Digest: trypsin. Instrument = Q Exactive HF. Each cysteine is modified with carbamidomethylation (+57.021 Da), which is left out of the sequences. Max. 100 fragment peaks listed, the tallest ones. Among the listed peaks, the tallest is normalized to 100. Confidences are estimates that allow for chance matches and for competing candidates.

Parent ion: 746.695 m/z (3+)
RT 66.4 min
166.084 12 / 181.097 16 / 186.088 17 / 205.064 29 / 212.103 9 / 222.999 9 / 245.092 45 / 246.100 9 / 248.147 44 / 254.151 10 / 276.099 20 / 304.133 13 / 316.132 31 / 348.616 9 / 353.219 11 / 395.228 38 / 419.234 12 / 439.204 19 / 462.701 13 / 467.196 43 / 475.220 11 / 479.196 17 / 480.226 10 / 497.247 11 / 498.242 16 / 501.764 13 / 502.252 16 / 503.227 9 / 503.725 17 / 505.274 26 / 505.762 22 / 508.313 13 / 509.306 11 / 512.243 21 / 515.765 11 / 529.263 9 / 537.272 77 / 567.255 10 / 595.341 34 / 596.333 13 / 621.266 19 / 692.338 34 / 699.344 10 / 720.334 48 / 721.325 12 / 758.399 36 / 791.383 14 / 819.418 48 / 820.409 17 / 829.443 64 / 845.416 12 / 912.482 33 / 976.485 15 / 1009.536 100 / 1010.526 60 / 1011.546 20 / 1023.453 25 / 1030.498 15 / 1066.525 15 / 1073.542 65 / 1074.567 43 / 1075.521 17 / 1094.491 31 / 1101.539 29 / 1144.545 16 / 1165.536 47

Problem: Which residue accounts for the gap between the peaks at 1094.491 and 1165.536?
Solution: Subtraction gives 71.045, which matches the residue mass of alanine (A) (71.037).

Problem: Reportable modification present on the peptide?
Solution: Yes. The peptide carries the following: oxidation on M10 and oxidation on M15.

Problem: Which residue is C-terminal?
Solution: Residue: lysine (K).

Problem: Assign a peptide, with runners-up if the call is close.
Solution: ANSGHPGVVM[Oxidation]GAAPM[Oxidation]AYSLFTK
Probability: 0.99

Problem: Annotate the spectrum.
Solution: 1009.54 is y9-CH4SO, 537.27 is y9++, 1073.54 is y9, 829.44 is y7, 819.42 is b9, 720.33 is b8, 1165.54 is b13, 467.20 is b5, 395.23 is y3, 758.40 is y6, 595.34 is y5, 912.48 is y8-CH4SO, 316.13 is APM[Oxidation] internal, 1094.49 is b12, 1101.54 is b13-CH4SO, 205.06 is M[Oxidation]G internal, 1023.45 is b11, 512.24 is b11++, 276.10 is M[Oxidation]GA internal, 439.20 is a5, 621.27 is b7, 479.20 is PM[Oxidation]AY internal, 503.73 is b11-NH3++, 1075.52 is y21-NH3++, 186.09 is b2, 1030.50 is b12-CH4SO, 976.49 is y8, 304.13 is VM[Oxidation]G internal, 508.31 is y4, 475.22 is b10-NH3++, 353.22 is PGVV internal, 254.15 is PGV internal, 480.23 is y8-NH3++, 503.23 is b11-H2O++

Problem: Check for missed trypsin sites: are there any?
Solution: There are none.